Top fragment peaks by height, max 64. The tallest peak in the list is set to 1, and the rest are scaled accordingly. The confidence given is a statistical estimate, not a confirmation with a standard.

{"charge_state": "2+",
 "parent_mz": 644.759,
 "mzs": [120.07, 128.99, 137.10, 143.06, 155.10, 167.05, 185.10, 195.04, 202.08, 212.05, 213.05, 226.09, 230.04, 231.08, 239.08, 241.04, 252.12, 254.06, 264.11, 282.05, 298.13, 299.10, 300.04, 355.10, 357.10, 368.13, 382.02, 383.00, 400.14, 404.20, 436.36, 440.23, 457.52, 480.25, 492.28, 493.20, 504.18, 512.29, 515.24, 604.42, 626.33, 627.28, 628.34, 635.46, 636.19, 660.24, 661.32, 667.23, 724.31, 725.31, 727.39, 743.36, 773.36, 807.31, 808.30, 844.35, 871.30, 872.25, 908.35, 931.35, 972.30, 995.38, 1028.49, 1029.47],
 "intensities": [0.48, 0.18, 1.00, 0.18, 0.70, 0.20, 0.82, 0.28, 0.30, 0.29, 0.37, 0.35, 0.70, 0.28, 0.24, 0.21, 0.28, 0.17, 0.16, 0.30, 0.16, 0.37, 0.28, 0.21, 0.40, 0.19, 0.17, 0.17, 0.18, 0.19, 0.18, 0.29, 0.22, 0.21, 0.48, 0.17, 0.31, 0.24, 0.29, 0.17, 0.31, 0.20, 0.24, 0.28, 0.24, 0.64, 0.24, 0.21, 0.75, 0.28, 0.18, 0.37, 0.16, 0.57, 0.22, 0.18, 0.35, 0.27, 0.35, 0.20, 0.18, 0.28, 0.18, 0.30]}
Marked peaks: y1-H2O+ = 137.10; y1+ = 155.10; a2+ = 202.08; b2-H2O+ = 212.05; b2-NH3+ = 213.05; y2+ = 226.09; b2+ = 230.04; b3-H2O+ = 299.10; y3+ = 357.10; b4-H2O+ = 400.14; y7++ = 436.36; y4+ = 504.18; y5+ = 667.23; y6+ = 724.31; y6+ iso1 = 725.31; y7+ = 871.30; y8+ = 972.30
Likeliest peptide: DNSTM(ox)GYM(ox)MAK(+8) (confidence 90%) or DNSTM(ox)GYMM(ox)AK(+8) (confidence 10%)
Localization is not certain.
Mods: oxidation on M5, oxidation on M8 and a heavy SILAC label on K11 | Chemical formula: C44[13C]6H81N11[15N]2O20S3 | Calculated mass: 1287.5025 Da | Intensity explained: 35% | Order taken from the database: D1-N2

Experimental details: Source species: Homo sapiens. Which instrument? Orbitrap Fusion. Fragment tolerance: 0.5 m/z.